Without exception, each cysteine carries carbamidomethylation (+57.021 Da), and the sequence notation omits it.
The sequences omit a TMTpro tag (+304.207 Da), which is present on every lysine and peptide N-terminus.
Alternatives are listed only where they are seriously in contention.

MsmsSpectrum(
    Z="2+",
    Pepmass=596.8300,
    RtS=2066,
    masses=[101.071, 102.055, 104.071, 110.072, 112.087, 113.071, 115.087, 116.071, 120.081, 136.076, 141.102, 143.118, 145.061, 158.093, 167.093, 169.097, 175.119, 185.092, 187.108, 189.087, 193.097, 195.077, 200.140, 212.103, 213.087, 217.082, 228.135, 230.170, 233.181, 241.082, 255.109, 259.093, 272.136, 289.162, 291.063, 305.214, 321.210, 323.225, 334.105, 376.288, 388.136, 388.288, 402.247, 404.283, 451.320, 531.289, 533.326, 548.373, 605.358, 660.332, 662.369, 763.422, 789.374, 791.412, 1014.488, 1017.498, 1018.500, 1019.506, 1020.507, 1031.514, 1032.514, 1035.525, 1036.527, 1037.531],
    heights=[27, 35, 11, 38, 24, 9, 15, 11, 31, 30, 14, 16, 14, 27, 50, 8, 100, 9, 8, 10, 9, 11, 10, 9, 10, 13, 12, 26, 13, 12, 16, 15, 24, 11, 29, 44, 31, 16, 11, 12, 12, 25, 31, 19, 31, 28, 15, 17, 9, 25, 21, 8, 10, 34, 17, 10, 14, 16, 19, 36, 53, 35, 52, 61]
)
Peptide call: VEEELNR
Match probability: 99%
Modifications: only the fixed ones
Monoisotopic mass: 1191.6420 Da
Precursor neutral mass: 1191.645 Da
Residues whose order the peaks leave open: none
Assignments:
102.055  imm E
112.087  imm R-NH3
158.093  y1-NH3
175.119  y1
272.136  y2-NH3
289.162  y2
305.214  whole tag
376.288  a1
388.136  EEE internal
402.247  y3
404.283  b1
531.289  y4
533.326  b2
660.332  y5
662.369  b3
763.422  a4
789.374  y6
791.412  b4

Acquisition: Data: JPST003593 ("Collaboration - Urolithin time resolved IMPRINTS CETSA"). Species sampled: Homo sapiens. Time-resolved IMPRINTS-CETSA was used to profile changes in protein thermal stability and abundance in HEK293 cells treated with urolithin. Cells from three biological replicates treated with DMSO or urolithin for 30 min, 2 h, 6 h and 12 h were heated and multiplexed with TMT16 labels, and each multiplex was fractionated before LC-MS. Conditions of this sample: strain: HEK293; material: cells; fraction: 18. The digestion used trypsin. Run on Q Exactive, fragmented with HCD.